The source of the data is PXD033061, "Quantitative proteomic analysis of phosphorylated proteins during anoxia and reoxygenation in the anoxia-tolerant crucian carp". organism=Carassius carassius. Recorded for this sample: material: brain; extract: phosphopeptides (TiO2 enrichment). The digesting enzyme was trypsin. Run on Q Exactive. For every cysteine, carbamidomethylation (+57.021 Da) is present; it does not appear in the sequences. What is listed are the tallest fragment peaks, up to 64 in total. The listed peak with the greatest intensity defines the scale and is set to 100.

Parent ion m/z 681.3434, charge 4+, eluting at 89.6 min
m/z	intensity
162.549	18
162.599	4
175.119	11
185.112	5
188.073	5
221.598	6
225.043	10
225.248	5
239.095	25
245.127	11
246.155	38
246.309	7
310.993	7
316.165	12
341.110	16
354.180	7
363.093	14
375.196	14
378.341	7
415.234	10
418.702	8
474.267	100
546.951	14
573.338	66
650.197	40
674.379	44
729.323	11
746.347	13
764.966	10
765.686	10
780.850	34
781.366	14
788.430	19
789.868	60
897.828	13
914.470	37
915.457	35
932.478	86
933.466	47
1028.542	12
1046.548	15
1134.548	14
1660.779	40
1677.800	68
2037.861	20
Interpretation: QMDKELKECTPFAVIGSNTVVEAR
ID confidence: 90%
Chemical formula: C116H192N32O39S2; Precursor mass error: -0.8 ppm
Fragment assignments: 175.119 y1+, 246.155 y2+, 375.196 y3+, 474.267 y4+, 573.338 y5+, 674.379 y6+, 788.430 y7+, 932.478 y9+, 789.868 b13++, 1677.800 b14+, 914.470 y9-H2O+, 915.457 y9-NH3+, 1028.542 y10-NH3+, 781.366 b13-NH3++, 1660.779 b14-NH3+, 245.127 internal PF, 316.165 internal PFA, 415.234 internal PFAV